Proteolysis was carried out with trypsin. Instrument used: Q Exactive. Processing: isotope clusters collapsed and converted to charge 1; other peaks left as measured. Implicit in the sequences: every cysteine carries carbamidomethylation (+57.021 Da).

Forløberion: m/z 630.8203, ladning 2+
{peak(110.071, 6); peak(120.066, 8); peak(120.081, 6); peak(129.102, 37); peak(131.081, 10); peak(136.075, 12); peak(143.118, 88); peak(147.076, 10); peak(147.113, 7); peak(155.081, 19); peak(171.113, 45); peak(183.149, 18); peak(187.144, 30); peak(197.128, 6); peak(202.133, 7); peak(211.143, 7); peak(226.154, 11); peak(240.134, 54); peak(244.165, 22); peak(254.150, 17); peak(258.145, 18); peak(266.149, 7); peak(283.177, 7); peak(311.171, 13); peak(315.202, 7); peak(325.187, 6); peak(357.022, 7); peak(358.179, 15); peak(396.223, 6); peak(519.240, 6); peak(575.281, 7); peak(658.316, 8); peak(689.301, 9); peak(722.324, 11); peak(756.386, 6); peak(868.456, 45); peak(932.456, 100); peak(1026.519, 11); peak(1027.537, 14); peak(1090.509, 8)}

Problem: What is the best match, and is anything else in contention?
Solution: GISAPIM(ox)MEAPK 0.90; or GISAPIMM(ox)EAPK 0.10

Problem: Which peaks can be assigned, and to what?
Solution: {"147.113": "y1", "244.165": "y2", "315.202": "y3", "575.281": "y5", "722.324": "y6", "932.456": "y8", "171.113": "b2", "258.145": "b3", "129.102": "y1-H2O", "226.154": "y2-H2O", "868.456": "y8-CH4SO", "240.134": "b3-H2O", "311.171": "b4-H2O", "143.118": "a2", "183.149": "int PI-CO", "211.143": "int PI", "358.179": "int PIM(ox)", "689.301": "int PIM(ox)MEA"}

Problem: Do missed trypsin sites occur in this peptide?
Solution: No missed cleavages.